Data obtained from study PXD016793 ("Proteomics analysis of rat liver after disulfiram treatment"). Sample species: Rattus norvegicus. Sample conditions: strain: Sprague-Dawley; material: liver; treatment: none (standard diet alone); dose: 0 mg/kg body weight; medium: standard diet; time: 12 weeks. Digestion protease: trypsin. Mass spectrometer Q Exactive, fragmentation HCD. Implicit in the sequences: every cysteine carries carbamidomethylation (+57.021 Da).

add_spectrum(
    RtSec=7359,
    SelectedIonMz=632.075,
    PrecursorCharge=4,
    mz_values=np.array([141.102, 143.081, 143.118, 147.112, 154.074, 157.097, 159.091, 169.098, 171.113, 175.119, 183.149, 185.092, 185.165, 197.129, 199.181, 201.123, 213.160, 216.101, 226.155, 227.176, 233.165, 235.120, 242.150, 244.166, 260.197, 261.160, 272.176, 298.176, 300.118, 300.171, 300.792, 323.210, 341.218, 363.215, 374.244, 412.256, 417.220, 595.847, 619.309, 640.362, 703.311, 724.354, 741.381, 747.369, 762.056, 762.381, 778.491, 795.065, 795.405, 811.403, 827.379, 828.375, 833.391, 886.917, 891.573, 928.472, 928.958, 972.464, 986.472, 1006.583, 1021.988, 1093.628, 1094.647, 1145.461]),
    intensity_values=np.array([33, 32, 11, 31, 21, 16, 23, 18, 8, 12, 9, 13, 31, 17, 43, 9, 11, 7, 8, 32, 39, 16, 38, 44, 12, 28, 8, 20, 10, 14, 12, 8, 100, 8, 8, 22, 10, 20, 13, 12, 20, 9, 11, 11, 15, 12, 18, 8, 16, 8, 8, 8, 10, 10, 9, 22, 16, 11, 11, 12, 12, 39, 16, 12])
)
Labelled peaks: 147.112 y1, 244.166 y2, 341.218 y3, 171.113 y3++, 412.256 y4, 640.362 y6, 747.369 y13++, 811.403 y14++, 928.472 y16++, 619.309 y16+++, 724.354 y18+++, 762.056 y19+++, 795.065 y20+++, 143.081 b2, 242.150 b3, 886.917 b15++, 226.155 y2-H2O, 323.210 y3-H2O, 363.215 PHK internal, 159.091 immonium W, 795.405 y20+++ iso1
Shortlist:
* AAVLWEPHKPFTIEDIEVAPPK with a calcium ion in place of two protons (+37.947 Da) (unlocalised) (0.90)
Precursor neutral mass: 2524.271 Da